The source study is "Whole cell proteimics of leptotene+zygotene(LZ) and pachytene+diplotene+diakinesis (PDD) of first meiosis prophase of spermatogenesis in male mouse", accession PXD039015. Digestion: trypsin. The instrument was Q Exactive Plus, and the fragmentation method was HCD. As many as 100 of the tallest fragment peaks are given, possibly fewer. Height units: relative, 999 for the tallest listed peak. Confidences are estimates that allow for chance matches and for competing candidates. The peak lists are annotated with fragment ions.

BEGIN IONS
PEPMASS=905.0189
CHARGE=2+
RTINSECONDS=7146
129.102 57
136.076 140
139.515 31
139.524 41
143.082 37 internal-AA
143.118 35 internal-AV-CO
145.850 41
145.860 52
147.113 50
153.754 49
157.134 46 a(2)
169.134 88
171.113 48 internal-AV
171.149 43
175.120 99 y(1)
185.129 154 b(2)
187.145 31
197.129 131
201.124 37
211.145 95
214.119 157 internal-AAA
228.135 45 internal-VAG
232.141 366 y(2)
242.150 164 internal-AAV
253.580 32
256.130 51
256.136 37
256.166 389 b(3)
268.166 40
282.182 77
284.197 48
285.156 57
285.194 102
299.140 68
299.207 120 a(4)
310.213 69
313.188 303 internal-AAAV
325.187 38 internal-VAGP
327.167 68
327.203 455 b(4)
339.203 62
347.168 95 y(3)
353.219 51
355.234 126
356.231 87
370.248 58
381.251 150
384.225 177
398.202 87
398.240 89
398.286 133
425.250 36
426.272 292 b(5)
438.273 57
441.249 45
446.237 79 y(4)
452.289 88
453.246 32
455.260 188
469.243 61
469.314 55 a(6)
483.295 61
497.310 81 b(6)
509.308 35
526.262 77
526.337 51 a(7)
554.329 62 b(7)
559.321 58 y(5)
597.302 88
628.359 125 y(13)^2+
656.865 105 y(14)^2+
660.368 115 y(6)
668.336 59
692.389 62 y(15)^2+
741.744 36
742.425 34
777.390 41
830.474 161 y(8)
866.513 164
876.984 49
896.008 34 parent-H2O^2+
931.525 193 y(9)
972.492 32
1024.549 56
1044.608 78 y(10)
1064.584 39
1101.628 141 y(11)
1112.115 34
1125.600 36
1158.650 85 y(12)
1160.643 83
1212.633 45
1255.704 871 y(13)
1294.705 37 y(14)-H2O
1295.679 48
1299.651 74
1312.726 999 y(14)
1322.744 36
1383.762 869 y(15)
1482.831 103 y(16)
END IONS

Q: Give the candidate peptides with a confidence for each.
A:
1. LAAAVAGPGGLTGLTLVDGR [almost certain, 99%]

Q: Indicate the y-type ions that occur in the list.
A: y1, y2, y3, y4, y5, y6, y8, y9, y10, y11, y12, y13, y14, y15 and y16.

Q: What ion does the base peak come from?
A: The m/z 1312.726 peak is y(14), meaning the last 14 residues (GPGGLTGLTLVDGR), charge 1+.

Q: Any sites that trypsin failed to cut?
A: It has none.

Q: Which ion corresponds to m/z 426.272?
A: At m/z 426.272: b(5), corresponding to the first 5 residues (LAAAV), charge 1+.